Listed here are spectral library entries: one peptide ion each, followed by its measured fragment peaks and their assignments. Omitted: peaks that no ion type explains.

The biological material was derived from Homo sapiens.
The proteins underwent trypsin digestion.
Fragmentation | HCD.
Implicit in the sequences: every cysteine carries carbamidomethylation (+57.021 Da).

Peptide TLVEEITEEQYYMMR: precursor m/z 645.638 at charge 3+
136.08 541 imm(Y)
175.12 193 y_1
187.14 727 a_2
201.12 74 int(VE-28)
213.09 81 int(TE-18)
215.14 416 b_2
229.12 175 int(VE)
231.10 150 int(TE)
241.08 154 int(EE-18)
259.09 178 int(EE)
289.13 74 y_2-17
306.16 234 y_2
314.21 102 b_3
358.16 201 int(VEE)
360.14 105 int(TEE)
437.20 620 y_3
443.25 102 b_4
471.25 66 int(LVEE)
473.22 81 int(EEIT)
554.28 159 b_5-18
572.30 274 b_5
600.27 999 y_4
667.37 82 b_6-18
685.39 114 b_6
763.33 966 y_5
768.41 83 b_7-18
874.36 161 y_6-17
891.39 433 y_6
897.46 65 b_8-18
1003.41 70 y_7-17
1020.43 259 y_7
1149.48 125 y_8
1250.52 133 y_9
Match probability: 99%

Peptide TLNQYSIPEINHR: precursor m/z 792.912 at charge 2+
187.15 118 a_2
201.12 86 int(SI)
215.14 73 b_2
243.11 149 int(NQ)
329.18 52 b_3
406.17 37 int(NQY)
426.22 82 y_3
457.24 67 b_4
620.31 85 b_5
748.38 60 y_6-17
765.40 999 y_6
783.91 86 prec-18^2+
784.41 113 prec-17^2+
878.48 121 y_7
965.52 381 y_8
1128.58 229 y_9
1141.60 76 b_10-18
1256.64 83 y_10
1257.64 97 y_10 iso1
1370.69 85 y_11
Match probability: 99%

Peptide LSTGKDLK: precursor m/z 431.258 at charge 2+
129.10 475 y_1-18
130.09 148 y_1-17
147.11 340 y_1
173.13 397 a_2
186.13 60 int(GK)
201.12 275 b_2
242.19 49 y_2-18
260.20 935 y_2
287.17 31 int(TGK)
301.15 46 int(GKD)
322.19 65 y_6-18^2+
331.20 46 y_6^2+
374.72 219 y_7^2+
375.22 196 y_3
402.20 266 int(TGKD)
487.29 56 b_5
503.32 44 y_4
560.34 292 y_5
584.31 228 b_6-18
602.32 581 b_6
643.38 58 y_6-18
661.39 836 y_6
748.42 999 y_7
Match probability: 99%